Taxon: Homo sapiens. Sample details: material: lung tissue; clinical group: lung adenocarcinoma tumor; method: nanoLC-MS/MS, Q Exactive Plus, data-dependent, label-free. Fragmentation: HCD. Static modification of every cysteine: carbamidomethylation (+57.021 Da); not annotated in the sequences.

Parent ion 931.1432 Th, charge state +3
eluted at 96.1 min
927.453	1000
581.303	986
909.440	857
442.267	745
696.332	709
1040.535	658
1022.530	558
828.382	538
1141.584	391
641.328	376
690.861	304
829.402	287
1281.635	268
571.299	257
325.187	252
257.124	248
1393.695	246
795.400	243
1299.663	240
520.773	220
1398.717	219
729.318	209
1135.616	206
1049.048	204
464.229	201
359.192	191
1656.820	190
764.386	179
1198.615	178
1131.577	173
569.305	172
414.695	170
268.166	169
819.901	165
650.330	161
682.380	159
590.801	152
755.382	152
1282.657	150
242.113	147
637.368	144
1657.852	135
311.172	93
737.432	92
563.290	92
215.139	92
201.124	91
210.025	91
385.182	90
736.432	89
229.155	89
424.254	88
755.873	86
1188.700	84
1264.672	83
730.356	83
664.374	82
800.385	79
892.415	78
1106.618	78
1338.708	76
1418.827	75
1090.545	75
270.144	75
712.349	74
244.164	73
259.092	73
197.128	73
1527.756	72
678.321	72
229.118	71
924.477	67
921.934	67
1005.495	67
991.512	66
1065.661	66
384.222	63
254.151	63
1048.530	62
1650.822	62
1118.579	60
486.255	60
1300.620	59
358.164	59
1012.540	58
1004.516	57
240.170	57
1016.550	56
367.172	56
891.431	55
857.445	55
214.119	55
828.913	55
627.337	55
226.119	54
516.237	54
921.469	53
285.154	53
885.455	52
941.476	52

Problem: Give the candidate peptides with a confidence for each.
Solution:
  REEEANVVLTGTVEEILNVDPVQHT 99%

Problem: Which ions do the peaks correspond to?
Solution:
ion	m/z
y2	257.12
y3	385.18
y5	581.30
y6	696.33
y7	795.40
y8	909.44
y9	1022.53
y10	1135.62
y11	1264.67
y12	1393.70
y15	1650.82
b6	729.32
b7	828.38
b7^2+	414.70
b8	927.45
b8^2+	464.23
b9	1040.54
b9^2+	520.77
b10	1141.58
b10^2+	571.30
b11	1198.62
b12	1299.66
b12^2+	650.33
b13	1398.72
b14	1527.76
b14^2+	764.39
b15	1656.82
b15^2+	828.91
b16^2+	885.46
b19^2+	1048.53
y3-H2O	367.17
y5-H2O	563.29
y6-H2O	678.32
y8-H2O	891.43
y8-NH3	892.42
y9-H2O	1004.52
y9-NH3	1005.50
y10-NH3	1118.58
y17-NH3^2+	924.48
b11-H2O^2+	590.80
b12-H2O	1281.64
b12-H2O^2+	641.33
b13-H2O^2+	690.86
b14-H2O^2+	755.38
b14-NH3^2+	755.87
b15-H2O^2+	819.90
a7	800.39
a9	1012.54
PV internal	197.13
TV internal	201.12
NV internal	214.12
LT internal	215.14
VE internal	229.12
EE internal	259.09
ANV internal	285.15
PVQ internal	325.19
VEE internal	358.16
TGTV internal	359.19
ANVV internal	384.22

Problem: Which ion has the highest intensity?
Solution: For m/z 927.453, the assignment is b8: the first 8 residues (REEEANVV), charge 1+.

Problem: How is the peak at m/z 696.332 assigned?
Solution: m/z: 696.332 | Ion: y6 | Description: the last 6 residues (DPVQHT), charge 1+

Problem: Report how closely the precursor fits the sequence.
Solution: Calculated m/z: 931.1418; error: +1.5 ppm.

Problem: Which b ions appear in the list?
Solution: b6, b7, b8, b9, b10, b11, b12, b13, b14, b15, b16 and b19.